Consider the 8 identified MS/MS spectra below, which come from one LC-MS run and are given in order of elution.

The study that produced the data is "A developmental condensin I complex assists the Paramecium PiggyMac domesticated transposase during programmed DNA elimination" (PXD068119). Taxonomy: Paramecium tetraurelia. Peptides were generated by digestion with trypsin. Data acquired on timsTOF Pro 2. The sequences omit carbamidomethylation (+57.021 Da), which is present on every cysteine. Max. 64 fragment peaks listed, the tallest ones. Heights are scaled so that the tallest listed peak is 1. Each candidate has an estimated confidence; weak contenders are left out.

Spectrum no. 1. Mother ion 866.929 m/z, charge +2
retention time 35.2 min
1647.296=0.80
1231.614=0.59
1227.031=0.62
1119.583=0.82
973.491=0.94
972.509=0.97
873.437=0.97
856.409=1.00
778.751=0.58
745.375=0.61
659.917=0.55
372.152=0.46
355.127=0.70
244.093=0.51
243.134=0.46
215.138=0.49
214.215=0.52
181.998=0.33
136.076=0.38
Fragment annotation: 745.375 [y6] | 873.437 [y7] | 972.509 [y8] | 1119.583 [y9] | 243.134 [b2] | 856.409 [y7-NH3] | 215.138 [a2] | 244.093 [int. QD] | 372.152 [int. QDQ]
Ranked matches:
  LEQDQFVQNQQEVK - high
Theoretical neutral mass: 1731.8428 Da
Backbone bonds with an ion: 5 of 13
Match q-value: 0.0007
From protein: FACT complex subunit (GSPATT00031143001, A0BQU7)
Residues the ladder does not order: L1-E2, Q3-Q5, N9-K14

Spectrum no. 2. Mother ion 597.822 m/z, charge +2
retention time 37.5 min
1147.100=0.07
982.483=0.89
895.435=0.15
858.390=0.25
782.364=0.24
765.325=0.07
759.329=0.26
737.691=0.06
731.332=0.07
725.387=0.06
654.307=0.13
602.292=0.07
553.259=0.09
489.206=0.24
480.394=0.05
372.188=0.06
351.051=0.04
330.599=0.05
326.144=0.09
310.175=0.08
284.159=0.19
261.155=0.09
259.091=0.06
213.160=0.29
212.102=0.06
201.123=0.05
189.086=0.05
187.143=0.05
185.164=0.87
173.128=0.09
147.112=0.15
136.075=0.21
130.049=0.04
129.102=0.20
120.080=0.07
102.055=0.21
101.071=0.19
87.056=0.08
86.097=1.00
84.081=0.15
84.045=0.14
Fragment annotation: 147.112 [y1] | 261.155 [y2] | 553.259 [y4] | 654.307 [y5] | 782.364 [y6] | 982.483 [y8] | 213.160 [b2] | 129.102 [y1-H2O] | 372.188 [y3-H2O] | 185.164 [a2] | 173.128 [int. IS-CO] | 201.123 [int. IS] | 84.045 [immonium E-H2O] | 84.081 [immonium K-NH3] | 86.097 [immonium L/I] | 87.056 [immonium N] | 101.071 [immonium Q] | 102.055 [immonium E] | 136.075 [immonium Y]
Ranked matches:
  VISIQTYENK - very high
Theoretical neutral mass: 1193.6292 Da
Backbone bonds with an ion: 6 of 9
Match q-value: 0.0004
From protein: B box-type domain-containing protein (GSPATT00028657001, A0BGF5)
Residues the ladder does not order: V1-I2, S3-I4, Y7-E8

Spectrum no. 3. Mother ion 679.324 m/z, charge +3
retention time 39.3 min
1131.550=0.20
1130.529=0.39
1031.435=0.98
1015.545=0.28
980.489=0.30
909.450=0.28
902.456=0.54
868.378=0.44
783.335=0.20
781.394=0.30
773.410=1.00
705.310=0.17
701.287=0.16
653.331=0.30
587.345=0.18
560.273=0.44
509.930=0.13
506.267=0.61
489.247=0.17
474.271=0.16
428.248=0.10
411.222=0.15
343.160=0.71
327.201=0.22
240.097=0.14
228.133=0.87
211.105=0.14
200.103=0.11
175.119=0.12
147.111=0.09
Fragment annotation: 175.119 [y1] | 506.267 [y4] | 653.331 [y5] | 781.394 [y6] | 909.450 [y7] | 980.489 [y8] | 701.287 [b6] | 489.247 [y4-NH3] | 783.335 [b7-NH3]
Ranked matches:
  QNDTQNVQQAQQFPAYR - high
Theoretical neutral mass: 2034.9508 Da
Backbone bonds with an ion: 7 of 16
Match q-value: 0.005
From protein: Altered inheritance of mitochondria protein 24, mitochondrial (GSPATT00029329001, A0BJI4)
Residues the ladder does not order: Q1-N6, V7-Q9, P14-Y16

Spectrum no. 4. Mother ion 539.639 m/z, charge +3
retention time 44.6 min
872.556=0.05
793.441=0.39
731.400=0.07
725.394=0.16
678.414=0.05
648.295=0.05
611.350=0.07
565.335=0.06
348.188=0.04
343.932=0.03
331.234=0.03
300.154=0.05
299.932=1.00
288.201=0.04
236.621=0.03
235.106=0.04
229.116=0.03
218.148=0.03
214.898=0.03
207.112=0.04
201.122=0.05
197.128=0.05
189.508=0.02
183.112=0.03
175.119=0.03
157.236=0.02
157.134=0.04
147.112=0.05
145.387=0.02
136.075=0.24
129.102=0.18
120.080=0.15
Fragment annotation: 147.112 [y1] | 218.148 [y2] | 331.234 [y3] | 565.335 [y5] | 678.414 [y6] | 793.441 [y7] | 611.350 [b6] | 725.394 [b7] | 129.102 [y1-H2O] | 201.122 [y2-NH3] | 300.154 [int. DLA] | 348.188 [int. LAY] | 136.075 [immonium Y]
Ranked matches:
  KTPVANNVDLAYLAK - very high
Theoretical neutral mass: 1615.8934 Da
Backbone bonds with an ion: 8 of 14
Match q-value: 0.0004
Residues the ladder does not order: K1-N6, A11-Y12

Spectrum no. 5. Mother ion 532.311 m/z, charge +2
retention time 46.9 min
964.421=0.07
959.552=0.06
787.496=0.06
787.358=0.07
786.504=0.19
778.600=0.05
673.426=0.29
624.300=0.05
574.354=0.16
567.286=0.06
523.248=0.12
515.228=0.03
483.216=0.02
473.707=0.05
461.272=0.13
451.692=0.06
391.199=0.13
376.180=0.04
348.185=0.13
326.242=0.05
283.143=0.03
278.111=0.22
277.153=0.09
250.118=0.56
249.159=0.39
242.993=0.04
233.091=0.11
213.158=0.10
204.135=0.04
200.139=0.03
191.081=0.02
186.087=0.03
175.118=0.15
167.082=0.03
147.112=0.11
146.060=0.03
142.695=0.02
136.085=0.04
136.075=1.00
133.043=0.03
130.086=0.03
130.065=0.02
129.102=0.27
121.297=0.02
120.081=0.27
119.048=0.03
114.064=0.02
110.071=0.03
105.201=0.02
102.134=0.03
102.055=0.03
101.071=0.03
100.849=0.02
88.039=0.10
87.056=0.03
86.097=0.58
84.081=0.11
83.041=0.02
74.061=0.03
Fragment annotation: 147.112 [y1] | 348.185 [y3] | 461.272 [y4] | 574.354 [y5] | 673.426 [y6] | 786.504 [y7] | 278.111 [b2] | 391.199 [b3] | 129.102 [y1-H2O] | 130.086 [y1-NH3] | 87.056 [a1] | 250.118 [a2] | 213.158 [int. IV] | 249.159 [int. YI-CO] | 277.153 [int. YI] | 326.242 [int. IVI] | 84.081 [immonium K-NH3] | 86.097 [immonium L/I] | 136.075 [immonium Y]
Ranked matches:
  NYIVIISNK - very high
Theoretical neutral mass: 1062.6073 Da
Backbone bonds with an ion: 6 of 8
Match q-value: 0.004
Residues the ladder does not order: N1-Y2, S7-N8

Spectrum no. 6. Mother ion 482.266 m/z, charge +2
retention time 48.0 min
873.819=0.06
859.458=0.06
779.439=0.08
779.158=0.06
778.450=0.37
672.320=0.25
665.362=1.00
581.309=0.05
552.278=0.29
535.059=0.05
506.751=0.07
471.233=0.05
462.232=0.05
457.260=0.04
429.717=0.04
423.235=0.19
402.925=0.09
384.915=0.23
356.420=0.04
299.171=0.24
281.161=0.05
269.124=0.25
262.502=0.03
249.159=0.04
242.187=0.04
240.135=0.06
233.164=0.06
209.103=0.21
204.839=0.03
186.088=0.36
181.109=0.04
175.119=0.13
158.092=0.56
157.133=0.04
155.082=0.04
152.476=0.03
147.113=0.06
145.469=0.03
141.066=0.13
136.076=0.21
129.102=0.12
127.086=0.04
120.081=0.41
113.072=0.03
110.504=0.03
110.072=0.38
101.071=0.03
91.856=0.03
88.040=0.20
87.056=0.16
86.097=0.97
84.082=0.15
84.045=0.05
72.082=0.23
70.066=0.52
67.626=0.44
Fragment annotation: 175.119 [y1] | 423.235 [y3] | 552.278 [y4] | 665.362 [y5] | 778.450 [y6] | 186.088 [b2] | 299.171 [b3] | 281.161 [b3-H2O] | 87.056 [a1] | 158.092 [a2] | 84.045 [immonium E-H2O] | 86.097 [immonium L/I] | 120.081 [immonium F]
Ranked matches:
  NAILEFTR - high
Theoretical neutral mass: 962.5185 Da
Backbone bonds with an ion: 5 of 7
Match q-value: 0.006
Residues the ladder does not order: N1-A2, F6-T7

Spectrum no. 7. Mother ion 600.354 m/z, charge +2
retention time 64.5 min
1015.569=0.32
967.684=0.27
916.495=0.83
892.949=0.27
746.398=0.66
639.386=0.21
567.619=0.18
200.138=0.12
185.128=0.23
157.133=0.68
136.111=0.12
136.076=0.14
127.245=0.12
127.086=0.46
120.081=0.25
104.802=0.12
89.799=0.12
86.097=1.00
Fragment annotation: 746.398 [y6] | 916.495 [y8] | 1015.569 [y9] | 185.128 [b2] | 157.133 [a2] | 86.097 [immonium L/I]
Ranked matches:
  AIVGISLEEIR - high
Theoretical neutral mass: 1198.6921 Da
Backbone bonds with an ion: 3 of 10
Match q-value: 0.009
Residues the ladder does not order: A1-I2, G4-I5, S6-R11

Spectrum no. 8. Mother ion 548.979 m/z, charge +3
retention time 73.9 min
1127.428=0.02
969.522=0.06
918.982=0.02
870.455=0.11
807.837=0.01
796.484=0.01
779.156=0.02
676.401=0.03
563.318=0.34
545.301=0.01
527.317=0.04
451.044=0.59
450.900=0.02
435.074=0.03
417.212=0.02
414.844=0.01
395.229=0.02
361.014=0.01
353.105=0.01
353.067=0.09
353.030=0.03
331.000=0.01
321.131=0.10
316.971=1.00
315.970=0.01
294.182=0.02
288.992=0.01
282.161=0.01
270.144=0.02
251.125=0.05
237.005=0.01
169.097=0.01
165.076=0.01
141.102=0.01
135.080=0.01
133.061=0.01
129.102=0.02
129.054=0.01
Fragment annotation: 294.182 [y2] | 395.229 [y3] | 563.318 [y5] | 282.161 [y5 2+] | 676.401 [y6] | 527.317 [b5] | 870.455 [b8] | 969.522 [b9] | 129.102 [y1-H2O] | 545.301 [y5-H2O] | 270.144 [int. PAT] | 417.212 [int. PATF]
Ranked matches:
  DKLGIVEDVIPATFK - high
Theoretical neutral mass: 1643.9134 Da
Backbone bonds with an ion: 6 of 14
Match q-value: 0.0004
Residues the ladder does not order: D1-I5, V6-D8, P11-A12, F14-K15